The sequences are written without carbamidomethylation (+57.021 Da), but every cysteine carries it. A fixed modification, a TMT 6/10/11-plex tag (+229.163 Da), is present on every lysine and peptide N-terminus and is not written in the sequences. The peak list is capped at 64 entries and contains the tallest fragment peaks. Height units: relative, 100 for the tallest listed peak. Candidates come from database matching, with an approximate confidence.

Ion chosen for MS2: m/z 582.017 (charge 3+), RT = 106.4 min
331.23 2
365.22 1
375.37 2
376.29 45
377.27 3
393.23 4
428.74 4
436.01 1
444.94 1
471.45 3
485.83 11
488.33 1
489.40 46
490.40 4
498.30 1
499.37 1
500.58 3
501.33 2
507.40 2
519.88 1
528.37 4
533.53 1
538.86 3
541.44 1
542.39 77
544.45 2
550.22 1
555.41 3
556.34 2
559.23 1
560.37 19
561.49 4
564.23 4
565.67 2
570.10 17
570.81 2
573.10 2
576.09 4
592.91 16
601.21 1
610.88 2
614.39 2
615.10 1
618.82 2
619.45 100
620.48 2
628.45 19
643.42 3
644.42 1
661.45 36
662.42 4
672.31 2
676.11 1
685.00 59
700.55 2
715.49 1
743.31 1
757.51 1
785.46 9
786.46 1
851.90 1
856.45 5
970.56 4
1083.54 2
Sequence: QQEGIANITALK, 99%
Chemical formula: C71[13C]8H136N18[15N]2O23
Bond coverage: 7 of 11
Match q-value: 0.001
Protein match: Spectrin alpha chain, non-erythrocytic 1 (SPTAN1, Q13813)
Location: 2029-2040
Protein's organism: Homo sapiens
Annotated peaks: 376.29 y1, 377.27 y1 M+1, 393.23 b5 2+, 428.74 b6 2+, 485.83 b7 2+, 489.40 y2, 490.40 y2 M+1, 542.39 b8 2+ or y3-H2O, 560.37 y3, 561.49 y3 M+1, 576.09 p-H2O 3+, 592.91 b9 2+, 619.45 b10-H2O 2+, 628.45 b10 2+, 643.42 y4-H2O, 644.42 y4-H2O M+1, 661.45 y4, 662.42 y4 M+1, 685.00 b11 2+, 785.46 b5, 786.46 b5 M+1, 856.45 b6, 970.56 b7

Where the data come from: The sample was obtained from Homo sapiens. Proteins were subjected to digestion with trypsin. Instrument used: Orbitrap Fusion Lumos. Fragmentation used: CID. Fragment tolerance: 0.5 m/z.